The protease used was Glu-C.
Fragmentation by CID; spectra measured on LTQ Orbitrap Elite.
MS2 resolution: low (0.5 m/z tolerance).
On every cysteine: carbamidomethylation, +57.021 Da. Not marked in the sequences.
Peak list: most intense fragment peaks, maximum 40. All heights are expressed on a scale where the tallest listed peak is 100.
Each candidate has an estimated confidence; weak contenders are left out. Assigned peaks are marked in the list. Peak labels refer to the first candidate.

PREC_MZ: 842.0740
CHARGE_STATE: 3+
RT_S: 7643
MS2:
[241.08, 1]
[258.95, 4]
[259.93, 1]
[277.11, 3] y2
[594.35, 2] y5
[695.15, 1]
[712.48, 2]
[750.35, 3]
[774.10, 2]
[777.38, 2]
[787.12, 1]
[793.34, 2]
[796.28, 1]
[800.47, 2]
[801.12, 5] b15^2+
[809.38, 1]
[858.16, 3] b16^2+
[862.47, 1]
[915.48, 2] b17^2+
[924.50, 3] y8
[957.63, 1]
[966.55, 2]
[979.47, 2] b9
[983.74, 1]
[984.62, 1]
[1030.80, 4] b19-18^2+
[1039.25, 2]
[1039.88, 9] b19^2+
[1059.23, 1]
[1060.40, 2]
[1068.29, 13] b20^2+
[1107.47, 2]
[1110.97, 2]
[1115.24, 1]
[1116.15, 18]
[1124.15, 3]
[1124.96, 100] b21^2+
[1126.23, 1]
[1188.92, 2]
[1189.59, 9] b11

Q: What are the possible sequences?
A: ASCTTNCLAPLAKVINDTFGIEE - very strong, 99%